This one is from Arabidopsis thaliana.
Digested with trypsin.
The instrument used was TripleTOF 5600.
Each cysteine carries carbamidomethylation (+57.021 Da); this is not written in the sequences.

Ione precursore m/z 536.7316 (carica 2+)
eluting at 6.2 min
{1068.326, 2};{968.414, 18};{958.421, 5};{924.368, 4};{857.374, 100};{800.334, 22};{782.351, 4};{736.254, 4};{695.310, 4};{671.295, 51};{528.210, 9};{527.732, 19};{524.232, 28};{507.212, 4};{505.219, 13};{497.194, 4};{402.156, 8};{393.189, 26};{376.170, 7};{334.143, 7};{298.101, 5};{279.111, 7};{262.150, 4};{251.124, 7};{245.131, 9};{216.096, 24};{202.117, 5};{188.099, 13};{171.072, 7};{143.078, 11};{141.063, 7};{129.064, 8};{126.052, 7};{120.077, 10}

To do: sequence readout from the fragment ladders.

The neutral mass is 1071.449 Da for the 2+ precursor at m/z 536.7316.

y-ion series, C-terminus onward, starting at 19.018 (water plus a proton):
y2 262.150: +243.132 = a gap (could be D + K, or R + S, in either order)
y3 393.189: +131.039 = M
y4 524.232: +131.043 = M
y5 671.295: +147.063 = F
y6 800.334: +129.039 = E
y7 857.374: +57.040 = G
y8 958.421: +101.047 = T
Remaining mass between the last y ion and MH+: 114.03 = N

b ions, from the N-terminus, starting at a proton (1.007):
b2 216.096: +215.089 = a gap (could be N + T, or Q + S, in either order)
b? 402.156: +186.060 = a gap (could be W, or A + D, or E + G, in either order)

Putting the steps together: NTGEFMM[243.132 Da]. This is not a full sequence.

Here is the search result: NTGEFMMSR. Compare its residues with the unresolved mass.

- SR: calculated 243.133, observed 243.132
Peptide mass: 1071.448 Da (calculated).

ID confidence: 0.99
What each peak is: 857.374 (y7); 671.295 (y5); 524.232 (y4); 393.189 (y3); 216.096 (b2); 800.334 (y6); 527.732 (p-H2O 2+); 188.099 (a2); 528.210 (p-NH3 2+); 402.156 (b4); 376.170 (y3-NH3); 958.421 (y8); 262.150 (y2); 507.212 (y4-NH3)